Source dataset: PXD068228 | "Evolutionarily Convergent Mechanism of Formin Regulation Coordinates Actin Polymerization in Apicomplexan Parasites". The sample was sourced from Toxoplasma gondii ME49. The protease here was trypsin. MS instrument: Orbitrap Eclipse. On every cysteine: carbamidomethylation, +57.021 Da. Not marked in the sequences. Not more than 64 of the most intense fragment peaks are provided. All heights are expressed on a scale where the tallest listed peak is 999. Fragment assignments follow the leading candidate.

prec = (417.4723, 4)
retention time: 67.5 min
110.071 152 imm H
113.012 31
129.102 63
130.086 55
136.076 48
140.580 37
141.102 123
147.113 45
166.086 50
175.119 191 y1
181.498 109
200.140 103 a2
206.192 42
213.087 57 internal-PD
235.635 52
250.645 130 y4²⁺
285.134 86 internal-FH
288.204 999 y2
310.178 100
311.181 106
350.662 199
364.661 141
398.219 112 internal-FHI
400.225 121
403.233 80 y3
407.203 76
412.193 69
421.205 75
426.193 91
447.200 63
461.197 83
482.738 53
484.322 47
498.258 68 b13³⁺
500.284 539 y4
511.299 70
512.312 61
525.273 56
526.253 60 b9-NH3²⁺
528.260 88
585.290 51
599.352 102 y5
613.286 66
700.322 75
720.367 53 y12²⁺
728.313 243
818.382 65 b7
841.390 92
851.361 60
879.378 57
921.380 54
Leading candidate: NLDDGRFHIVPDLR - 99%
Modifications: none | Elemental formula: C73H115N23O22 | Precursor mass error: +0.8 ppm | Matched intensity: 49% | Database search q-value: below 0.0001 | Protein match: Uncharacterized protein (TGME49_309600, A0A125YR84) | Order not fixed by the main ion series: N1-L2, D3-F7, H8-I9